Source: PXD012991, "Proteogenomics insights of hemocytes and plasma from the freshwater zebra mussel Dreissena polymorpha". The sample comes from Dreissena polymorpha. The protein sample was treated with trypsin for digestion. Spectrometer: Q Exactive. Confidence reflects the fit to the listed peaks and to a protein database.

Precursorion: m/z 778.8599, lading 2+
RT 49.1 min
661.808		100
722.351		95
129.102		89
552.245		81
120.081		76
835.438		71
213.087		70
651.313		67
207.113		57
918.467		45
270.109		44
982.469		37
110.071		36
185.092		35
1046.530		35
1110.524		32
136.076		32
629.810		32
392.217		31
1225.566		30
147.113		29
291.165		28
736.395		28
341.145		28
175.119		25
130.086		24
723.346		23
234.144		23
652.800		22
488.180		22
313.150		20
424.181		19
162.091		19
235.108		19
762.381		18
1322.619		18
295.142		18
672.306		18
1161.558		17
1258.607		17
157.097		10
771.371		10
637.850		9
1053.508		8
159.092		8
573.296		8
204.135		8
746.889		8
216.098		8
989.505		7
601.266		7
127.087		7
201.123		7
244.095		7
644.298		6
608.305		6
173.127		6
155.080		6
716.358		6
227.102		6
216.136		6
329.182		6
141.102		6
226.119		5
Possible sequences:
- FSPDGAM(ox)LAVC(cam)TGSK [99%]
Chemical formula: C65H105N17O23S2
Calculated mass: 1555.7011 Da
Share of listed intensity explained: 78%
Cleavages seen: 13 of 14
Organism: Dreissena polymorpha
Precursor neutral mass: 1555.705 Da
Stretches of unproven order: F1-S2
Annotated peaks:
120.081 immonium F
129.102 y(1)-H2O
130.086 y(1)-NH3
147.113 y(1)
157.097 internal SP-CO
185.092 internal SP
207.113 a(2)
213.087 internal PD
216.136 y(2)-H2O
234.144 y(2)
235.108 b(2)
244.095 internal DGA
270.109 internal PDG
291.165 y(3)
341.145 internal PDGA
392.217 y(4)
488.180 internal PDGAM(ox)
552.245 y(5)
601.266 internal PDGAM(ox)L
629.810 y(13)-CH4SO^2+
651.313 y(6)
652.800 y(13)-H2O^2+
661.808 y(13)^2+
722.351 y(7)
771.371 b(8)-CH4SO
835.438 y(8)
918.467 y(9)-CH4SO
982.469 y(9)
989.505 y(10)-CH4SO
1046.530 y(11)-CH4SO
1053.508 y(10)
1110.524 y(11)
1161.558 y(12)-CH4SO
1225.566 y(12)
1258.607 y(13)-CH4SO
1322.619 y(13)